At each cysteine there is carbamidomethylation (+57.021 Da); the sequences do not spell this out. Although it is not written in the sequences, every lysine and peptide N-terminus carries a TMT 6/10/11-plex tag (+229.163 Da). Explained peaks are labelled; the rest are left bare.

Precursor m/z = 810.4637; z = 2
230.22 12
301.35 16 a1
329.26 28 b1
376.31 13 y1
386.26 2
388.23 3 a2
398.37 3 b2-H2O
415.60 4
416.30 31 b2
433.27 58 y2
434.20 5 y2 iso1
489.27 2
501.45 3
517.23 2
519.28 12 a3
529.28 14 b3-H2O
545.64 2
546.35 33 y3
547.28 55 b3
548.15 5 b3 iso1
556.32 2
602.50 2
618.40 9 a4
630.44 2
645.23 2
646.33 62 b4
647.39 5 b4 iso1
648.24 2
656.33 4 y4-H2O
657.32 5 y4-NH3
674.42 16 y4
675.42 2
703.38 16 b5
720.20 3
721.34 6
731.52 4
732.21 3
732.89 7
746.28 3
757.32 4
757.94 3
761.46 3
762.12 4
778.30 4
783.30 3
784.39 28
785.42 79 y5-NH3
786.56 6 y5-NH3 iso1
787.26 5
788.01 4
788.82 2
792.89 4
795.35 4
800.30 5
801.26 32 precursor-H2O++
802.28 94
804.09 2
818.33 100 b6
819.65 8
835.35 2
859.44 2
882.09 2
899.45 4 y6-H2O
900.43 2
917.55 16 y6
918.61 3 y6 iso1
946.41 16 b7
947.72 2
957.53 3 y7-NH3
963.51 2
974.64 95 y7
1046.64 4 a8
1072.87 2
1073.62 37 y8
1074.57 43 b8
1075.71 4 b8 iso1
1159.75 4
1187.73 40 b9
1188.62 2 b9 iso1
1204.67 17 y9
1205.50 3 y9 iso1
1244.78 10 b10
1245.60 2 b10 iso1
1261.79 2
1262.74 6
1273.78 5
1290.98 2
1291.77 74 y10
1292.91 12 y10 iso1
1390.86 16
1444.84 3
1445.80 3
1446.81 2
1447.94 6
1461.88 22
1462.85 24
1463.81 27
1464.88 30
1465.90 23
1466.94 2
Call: VSMVGDQQIGK
How sure: 0.99
Modifications: only the fixed ones
Chemical formula: C64[13C]8H124N16[15N]2O21S
Error: +0.6 ppm
Share of listed intensity explained: 70%
Bond coverage: 10 of 10
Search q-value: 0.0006
Species: Paratrimastix pyriformis
Neutral mass: 1618.913 Da
Order taken from the database: none

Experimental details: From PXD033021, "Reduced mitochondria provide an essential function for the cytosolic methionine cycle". Sample: Paratrimastix pyriformis. Experimental condition: material: cells; tmt channels: differential centrifugation subcellular fractions (LOPIT). Digestion: trypsin. Note that the data were acquired on Orbitrap Fusion with CID fragmentation. Low-resolution MS/MS; allow 0.5 m/z on fragment masses.